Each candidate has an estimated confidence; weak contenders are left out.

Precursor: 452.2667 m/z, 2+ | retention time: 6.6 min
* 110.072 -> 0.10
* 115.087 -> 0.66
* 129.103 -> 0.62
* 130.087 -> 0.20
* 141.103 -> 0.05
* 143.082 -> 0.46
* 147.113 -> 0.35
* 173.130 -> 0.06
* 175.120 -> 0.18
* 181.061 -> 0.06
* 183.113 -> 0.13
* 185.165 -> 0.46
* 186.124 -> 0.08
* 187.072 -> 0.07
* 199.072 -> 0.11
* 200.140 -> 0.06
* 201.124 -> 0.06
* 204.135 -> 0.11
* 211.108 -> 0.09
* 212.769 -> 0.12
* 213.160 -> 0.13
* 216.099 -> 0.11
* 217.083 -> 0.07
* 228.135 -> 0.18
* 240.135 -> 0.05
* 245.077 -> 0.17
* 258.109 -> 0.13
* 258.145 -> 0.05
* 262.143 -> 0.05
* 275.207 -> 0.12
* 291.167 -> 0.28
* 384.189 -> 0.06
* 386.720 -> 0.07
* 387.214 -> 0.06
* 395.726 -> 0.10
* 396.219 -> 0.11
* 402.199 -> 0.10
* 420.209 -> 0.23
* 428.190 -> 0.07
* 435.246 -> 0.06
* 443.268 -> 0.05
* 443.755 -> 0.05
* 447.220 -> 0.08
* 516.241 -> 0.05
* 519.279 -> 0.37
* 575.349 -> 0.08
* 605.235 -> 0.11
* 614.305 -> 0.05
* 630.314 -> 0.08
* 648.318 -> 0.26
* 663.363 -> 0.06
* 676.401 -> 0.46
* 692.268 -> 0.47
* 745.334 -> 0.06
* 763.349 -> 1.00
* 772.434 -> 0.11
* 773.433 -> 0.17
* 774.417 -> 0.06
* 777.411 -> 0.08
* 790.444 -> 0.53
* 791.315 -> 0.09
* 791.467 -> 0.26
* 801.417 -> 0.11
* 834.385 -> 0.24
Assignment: INTNSVKK, 0.99
PTMs: none; Elemental formula: C38H70N12O13; Error: +0.4 ppm; Share of listed intensity explained: 29%; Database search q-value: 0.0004; Species: Danio rerio; Observed mass: 902.519 Da
Identified fragments: 147.113 [y1]; 275.207 [y2]; 575.349 [y5]; 676.401 [y6]; 790.444 [y7]; 395.726 [y7++]; 228.135 [b2]; 129.103 [y1-H2O]; 130.087 [y1-NH3]; 772.434 [y7-H2O]; 386.720 [y7-H2O++]; 387.214 [y7-NH3++]; 211.108 [b2-NH3]; 200.140 [a2]; 443.755 [precursor-NH3++]; 402.199 [internal TNSV]

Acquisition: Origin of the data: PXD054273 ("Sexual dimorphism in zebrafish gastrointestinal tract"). The sample was sourced from Danio rerio. Recorded for this sample: material: gastrointestinal tract. The digestion used trypsin. Instrument = Q Exactive HF; fragmentation = HCD.